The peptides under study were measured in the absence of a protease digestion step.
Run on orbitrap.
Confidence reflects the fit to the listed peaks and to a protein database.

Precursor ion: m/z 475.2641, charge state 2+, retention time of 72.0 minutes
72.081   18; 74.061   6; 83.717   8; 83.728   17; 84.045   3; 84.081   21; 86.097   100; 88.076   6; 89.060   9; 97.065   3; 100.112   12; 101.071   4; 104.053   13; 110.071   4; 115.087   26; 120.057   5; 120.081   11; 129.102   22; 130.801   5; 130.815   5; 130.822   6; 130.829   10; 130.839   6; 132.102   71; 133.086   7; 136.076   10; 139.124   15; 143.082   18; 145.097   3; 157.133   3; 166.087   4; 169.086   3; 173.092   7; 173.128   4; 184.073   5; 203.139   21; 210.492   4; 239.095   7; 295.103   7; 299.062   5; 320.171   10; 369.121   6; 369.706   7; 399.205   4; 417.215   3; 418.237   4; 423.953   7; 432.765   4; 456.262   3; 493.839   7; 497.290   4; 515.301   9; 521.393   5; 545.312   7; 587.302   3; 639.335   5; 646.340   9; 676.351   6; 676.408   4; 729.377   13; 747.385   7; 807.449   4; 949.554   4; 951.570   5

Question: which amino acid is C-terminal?
The residue is leucine or isoleucine (L/I).

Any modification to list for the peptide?
No modification to report.

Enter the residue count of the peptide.
It has 9 residues.

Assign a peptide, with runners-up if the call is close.
- AAMKLMTAL, 99%

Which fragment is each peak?
74.061 = T immonium; 84.081 = K-NH3 immonium; 86.097 = L/I immonium; 104.053 = M immonium; 115.087 = a2; 132.102 = y1; 143.082 = b2; 145.097 = int. TA-CO; 173.092 = int. TA; 203.139 = y2; 417.215 = y4-H2O; 497.290 = b5-H2O; 515.301 = b5; 646.340 = b6; 676.408 = y6; 729.377 = b7-H2O; 747.385 = b7; 807.449 = y7

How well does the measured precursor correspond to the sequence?
Since the calculated m/z is 475.2641, the error works out to 0.0 ppm.